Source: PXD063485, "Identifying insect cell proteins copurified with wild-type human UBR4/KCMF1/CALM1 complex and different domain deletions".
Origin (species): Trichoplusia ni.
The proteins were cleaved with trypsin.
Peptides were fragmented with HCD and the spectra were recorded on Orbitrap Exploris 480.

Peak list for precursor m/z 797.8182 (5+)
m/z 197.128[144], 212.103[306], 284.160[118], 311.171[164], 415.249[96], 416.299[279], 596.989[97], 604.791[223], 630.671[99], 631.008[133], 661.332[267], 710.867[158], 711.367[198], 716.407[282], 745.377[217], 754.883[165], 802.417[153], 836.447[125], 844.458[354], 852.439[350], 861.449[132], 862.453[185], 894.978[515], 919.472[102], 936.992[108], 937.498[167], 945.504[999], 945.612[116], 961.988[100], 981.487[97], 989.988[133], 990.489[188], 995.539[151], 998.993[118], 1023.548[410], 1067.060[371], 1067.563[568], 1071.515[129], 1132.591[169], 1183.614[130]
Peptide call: VPNPTYGDLNHLVSLTMSGVTTC(cam)LRFPGQLNADLRK
Match confidence: 0.90
Calculated monoisotopic mass: 3984.0350 Da
Error: +4.9 ppm
Explained intensity: 85%
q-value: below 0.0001
Order not fixed by the main ion series: V1-P2, P4-N10, S14-T16, C23-Q29, N31-D33, L34-K36
Fragment matches:
y16++: 945.504
y19++ iso1: 1067.563
y15++: 894.978
y18++: 1023.548
y19++: 1067.060
y14++: 844.458
b16-H2O++: 852.439
internal-PN: 212.103
y6: 716.407
y3: 416.299
b12++: 661.332
b11++: 604.791
b14-H2O++: 745.377
b13++ iso1: 711.367
b19-NH3++: 990.489
y20++: 1132.591
y16-NH3++ iso1: 937.498
b3: 311.171
b13++: 710.867
b15-NH3++: 802.417
b2: 197.128
y16+++ iso1: 631.008
b19-H2O++: 989.988
b16++: 861.449
b10: 1071.515
b19++: 998.993
y16-NH3++: 936.992
y16+++: 630.671
y15+++: 596.989
y7++: 415.249